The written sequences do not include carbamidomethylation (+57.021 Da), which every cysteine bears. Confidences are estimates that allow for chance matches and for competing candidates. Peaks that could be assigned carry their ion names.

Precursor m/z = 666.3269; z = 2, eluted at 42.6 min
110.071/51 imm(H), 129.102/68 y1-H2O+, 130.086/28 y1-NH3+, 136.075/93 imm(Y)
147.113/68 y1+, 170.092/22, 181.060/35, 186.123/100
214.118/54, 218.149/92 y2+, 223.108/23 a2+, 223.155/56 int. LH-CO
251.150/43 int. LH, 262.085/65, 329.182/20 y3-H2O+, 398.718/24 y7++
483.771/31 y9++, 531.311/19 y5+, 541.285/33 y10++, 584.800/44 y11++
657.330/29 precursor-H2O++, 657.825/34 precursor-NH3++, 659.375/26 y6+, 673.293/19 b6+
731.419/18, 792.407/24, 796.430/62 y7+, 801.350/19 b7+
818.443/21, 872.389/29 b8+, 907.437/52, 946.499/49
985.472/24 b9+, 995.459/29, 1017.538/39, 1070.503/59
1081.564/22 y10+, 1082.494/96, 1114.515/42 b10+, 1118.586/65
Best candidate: YSDGLHQAIEAK, good
PTMs: none
Chemical formula: C58H90N16O20
Precursor neutral mass: 1330.639 Da

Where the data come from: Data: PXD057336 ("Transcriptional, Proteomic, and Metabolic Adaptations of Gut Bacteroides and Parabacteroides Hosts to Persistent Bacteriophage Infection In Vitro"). enzyme=trypsin. The spectra come from Orbitrap Exploris 480, and fragmentation was by HCD.